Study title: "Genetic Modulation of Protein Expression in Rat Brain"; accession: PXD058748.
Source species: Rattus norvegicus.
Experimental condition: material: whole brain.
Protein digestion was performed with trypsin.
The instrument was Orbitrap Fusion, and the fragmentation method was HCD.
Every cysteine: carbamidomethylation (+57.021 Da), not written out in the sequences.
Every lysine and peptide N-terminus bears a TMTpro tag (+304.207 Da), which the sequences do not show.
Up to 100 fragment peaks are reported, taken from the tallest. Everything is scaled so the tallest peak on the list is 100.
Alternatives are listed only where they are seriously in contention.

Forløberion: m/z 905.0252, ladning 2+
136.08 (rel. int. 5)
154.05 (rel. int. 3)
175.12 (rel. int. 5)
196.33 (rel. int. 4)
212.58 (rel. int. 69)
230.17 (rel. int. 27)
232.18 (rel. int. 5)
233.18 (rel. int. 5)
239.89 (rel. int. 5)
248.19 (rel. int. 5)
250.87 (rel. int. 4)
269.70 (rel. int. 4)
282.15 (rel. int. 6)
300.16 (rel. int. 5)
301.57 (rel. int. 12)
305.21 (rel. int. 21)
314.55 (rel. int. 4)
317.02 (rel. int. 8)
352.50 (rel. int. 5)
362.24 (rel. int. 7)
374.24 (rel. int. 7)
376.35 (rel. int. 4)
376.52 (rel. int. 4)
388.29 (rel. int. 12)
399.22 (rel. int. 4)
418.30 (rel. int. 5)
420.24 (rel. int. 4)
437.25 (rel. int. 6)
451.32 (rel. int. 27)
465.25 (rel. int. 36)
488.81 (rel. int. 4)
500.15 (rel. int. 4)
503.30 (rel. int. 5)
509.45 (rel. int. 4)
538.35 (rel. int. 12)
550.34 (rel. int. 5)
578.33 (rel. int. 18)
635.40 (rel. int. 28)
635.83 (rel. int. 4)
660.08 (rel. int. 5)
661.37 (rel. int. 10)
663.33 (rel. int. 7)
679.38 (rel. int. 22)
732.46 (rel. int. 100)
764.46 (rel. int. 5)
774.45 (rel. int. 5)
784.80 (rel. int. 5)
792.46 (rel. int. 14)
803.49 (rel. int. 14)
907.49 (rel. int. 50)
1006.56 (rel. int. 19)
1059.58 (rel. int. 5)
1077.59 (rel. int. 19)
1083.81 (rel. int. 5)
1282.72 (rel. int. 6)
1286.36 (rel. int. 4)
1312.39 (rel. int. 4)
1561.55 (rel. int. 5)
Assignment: CLTIDVAPPSK (prob. 0.99)
Modifications: only the fixed ones; Theoretical neutral mass: 1808.0363 Da; Share of listed intensity explained: 60%; Bonds covered: 10 of 10; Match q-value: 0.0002
Matched peaks: {"int(PPS)": 282.15, "intact tag": 305.21, "a1": 437.25, "y1": 451.32, "b1": 465.25, "y2": 538.35, "a2": 550.34, "b2": 578.33, "y3": 635.40, "b3-H2O": 661.37, "b3": 679.38, "y4": 732.46, "a4": 764.46, "b4-H2O": 774.45, "b4": 792.46, "y5": 803.49, "b5": 907.49, "b6": 1006.56, "b7-H2O": 1059.58, "b7": 1077.59}